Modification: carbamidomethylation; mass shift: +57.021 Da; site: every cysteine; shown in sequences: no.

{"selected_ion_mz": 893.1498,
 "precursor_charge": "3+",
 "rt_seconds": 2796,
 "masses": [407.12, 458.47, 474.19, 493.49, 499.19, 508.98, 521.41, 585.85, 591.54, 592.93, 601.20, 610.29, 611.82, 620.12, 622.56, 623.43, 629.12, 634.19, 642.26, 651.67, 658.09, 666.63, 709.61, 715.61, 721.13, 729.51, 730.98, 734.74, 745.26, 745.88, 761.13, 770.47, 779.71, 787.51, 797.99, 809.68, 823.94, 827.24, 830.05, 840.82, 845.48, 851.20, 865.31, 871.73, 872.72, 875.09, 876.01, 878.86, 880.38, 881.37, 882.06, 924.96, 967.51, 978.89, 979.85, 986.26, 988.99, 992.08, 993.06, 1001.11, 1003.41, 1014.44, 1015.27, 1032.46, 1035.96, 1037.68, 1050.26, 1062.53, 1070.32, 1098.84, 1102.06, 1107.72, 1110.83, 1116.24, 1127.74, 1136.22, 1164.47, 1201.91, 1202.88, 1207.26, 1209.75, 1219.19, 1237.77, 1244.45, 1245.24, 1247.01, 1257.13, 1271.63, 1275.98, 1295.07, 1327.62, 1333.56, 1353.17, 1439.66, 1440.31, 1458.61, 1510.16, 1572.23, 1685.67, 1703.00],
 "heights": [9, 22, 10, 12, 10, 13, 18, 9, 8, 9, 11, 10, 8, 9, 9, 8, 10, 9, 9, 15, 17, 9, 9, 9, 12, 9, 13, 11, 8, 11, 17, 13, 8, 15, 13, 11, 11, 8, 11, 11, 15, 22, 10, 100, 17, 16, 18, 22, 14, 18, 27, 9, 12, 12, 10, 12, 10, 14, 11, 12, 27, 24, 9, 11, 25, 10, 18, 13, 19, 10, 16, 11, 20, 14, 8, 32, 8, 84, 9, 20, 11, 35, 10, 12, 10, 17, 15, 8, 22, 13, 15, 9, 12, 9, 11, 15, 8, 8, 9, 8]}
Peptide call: M(+15.99)KMNSISAILNLTEDETALKPLTK - tentative or MKM(+15.99)NSISAILNLTEDETALKPLTK - doubtful
The site of the modification is ambiguous.
Protein match: Glucose-1-phosphate adenylyltransferase (C8U37_105120, A0A2T5IN24) | Species: Trichococcus patagoniensis | Neutral mass: 2676.428 Da
Interpreted peaks (best match):
458.47  y4
521.41  b4
591.54  b5-NH3
770.47  y7
871.73  y8
872.72  y8+i
1035.96  y19^2
1110.83  b20^2
1136.22  y21^2
1201.91  y22^2

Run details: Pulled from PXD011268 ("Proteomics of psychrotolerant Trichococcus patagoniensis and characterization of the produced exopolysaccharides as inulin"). The origin of the sample is Trichococcus patagoniensis. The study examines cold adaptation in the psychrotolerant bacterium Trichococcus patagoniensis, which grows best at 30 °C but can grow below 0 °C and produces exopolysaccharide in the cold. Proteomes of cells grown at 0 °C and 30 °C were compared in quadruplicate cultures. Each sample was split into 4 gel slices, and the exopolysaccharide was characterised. Recorded for this sample: strain: DSM 18806T; material: cells; treatment: growth at 0 °C; extract: French press lysate, in-gel tryptic digest; fraction: gel slice c. Enzyme: trypsin. Fragmentation was carried out by CID, with LTQ Orbitrap as the instrument. Fragment tolerance: 0.5 m/z.